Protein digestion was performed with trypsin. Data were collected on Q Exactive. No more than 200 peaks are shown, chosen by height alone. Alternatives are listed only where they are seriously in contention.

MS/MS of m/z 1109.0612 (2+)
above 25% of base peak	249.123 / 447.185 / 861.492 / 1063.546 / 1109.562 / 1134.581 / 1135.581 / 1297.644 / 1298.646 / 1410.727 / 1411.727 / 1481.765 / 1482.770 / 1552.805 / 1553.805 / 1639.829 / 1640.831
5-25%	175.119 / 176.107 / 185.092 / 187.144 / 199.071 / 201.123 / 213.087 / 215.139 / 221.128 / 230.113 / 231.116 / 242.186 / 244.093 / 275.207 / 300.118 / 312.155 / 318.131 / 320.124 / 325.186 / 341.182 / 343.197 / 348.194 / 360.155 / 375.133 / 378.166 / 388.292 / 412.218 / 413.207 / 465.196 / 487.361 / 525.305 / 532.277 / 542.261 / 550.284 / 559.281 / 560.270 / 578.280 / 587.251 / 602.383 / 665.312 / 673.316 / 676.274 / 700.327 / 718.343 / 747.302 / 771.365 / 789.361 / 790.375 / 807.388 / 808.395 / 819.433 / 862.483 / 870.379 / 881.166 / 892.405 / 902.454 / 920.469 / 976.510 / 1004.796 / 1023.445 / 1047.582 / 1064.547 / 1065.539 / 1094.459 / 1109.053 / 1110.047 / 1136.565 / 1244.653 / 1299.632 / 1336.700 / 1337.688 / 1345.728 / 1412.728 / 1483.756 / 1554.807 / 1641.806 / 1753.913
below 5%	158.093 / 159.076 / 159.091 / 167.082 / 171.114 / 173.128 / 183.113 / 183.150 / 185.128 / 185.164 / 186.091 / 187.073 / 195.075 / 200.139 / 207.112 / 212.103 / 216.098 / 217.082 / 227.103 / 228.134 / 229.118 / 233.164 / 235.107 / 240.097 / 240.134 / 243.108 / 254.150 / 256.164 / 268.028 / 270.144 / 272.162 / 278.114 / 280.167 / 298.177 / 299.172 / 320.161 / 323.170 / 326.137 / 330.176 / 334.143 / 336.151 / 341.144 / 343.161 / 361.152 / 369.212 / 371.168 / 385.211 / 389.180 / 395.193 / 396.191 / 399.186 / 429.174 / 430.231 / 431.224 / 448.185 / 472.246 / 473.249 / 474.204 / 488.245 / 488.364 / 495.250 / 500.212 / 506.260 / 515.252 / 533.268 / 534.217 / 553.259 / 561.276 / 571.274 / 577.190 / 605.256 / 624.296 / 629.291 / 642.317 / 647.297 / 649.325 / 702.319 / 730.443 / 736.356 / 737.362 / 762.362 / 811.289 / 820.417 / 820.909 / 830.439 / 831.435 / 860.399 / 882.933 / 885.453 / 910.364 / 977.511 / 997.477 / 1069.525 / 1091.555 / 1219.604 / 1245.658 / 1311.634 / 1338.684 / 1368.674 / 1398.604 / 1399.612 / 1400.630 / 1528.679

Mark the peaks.
m/z 275.207: y2 +KK
m/z 388.292: y3 +L
m/z 487.361: y4 +V
m/z 602.383: y5 +D
m/z 730.443: y6 +Q
m/z 861.492: y7 +M
m/z 976.510: y8 +D
m/z 1063.546: y9 +S
m/z 1134.581: y10 +A
m/z 1297.644: y11 +Y
m/z 649.325: y11^2
m/z 1410.727: y12 +L
m/z 1481.765: y13 +A
m/z 1552.805: y14 +A
m/z 1639.829: y15 +S
m/z 820.417: y15^2
m/z 249.123: b2 +FT
m/z 378.166: b3 +E
m/z 465.196: b4 +S
m/z 578.280: b5 +L
m/z 665.312: b6 +S
m/z 736.356: b7 +A
m/z 807.388: b8 +A
m/z 920.469: b9 +L
m/z 559.281: y10-17^2
m/z 231.116: b2-18
m/z 360.155: b3-18
m/z 447.185: b4-18
m/z 560.270: b5-18
m/z 647.297: b6-18
m/z 718.343: b7-18
m/z 902.454: b9-18
m/z 1136.565: b11-18
m/z 221.128: a2
m/z 550.284: a5
m/z 1109.053: precursor^2
m/z 159.076: internal SA
m/z 173.128: internal SL-28
m/z 183.113: internal SL-18
m/z 185.128: internal AL
m/z 199.071: internal ES-18
m/z 201.123: internal SL
m/z 207.112: internal YA-28
m/z 212.103: internal SAA-18
m/z 216.098: internal QD-28
m/z 217.082: internal ES
m/z 230.113: internal SAA
m/z 235.107: internal YA
m/z 242.186: internal LK
m/z 244.093: internal QD
m/z 254.150: internal LSA-18
m/z 256.164: internal AAL
m/z 272.162: internal LSA
m/z 300.118: internal TES-18
m/z 318.131: internal TES
m/z 343.161: internal QDV
m/z 343.197: internal LSAA
m/z 348.194: internal ALY
m/z 375.133: internal DMQ
m/z 474.204: internal MQDV
m/z 448.185: b4-18 isotope
m/z 488.364: y4 isotope
m/z 561.276: b5-18 isotope
m/z 808.395: b8 isotope
m/z 977.511: y8 isotope
m/z 1064.547: y9 isotope
m/z 1109.562: precursor^2 isotope
m/z 1135.581: y10 isotope
m/z 1298.646: y11 isotope
m/z 1411.727: y12 isotope
m/z 1412.728: y12 2nd isotope
m/z 1482.770: y13 isotope
m/z 1553.805: y14 isotope
m/z 1554.807: y14 2nd isotope
m/z 1640.831: y15 isotope

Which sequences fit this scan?
- FTESLSAALYASDMQDVLKK 0.99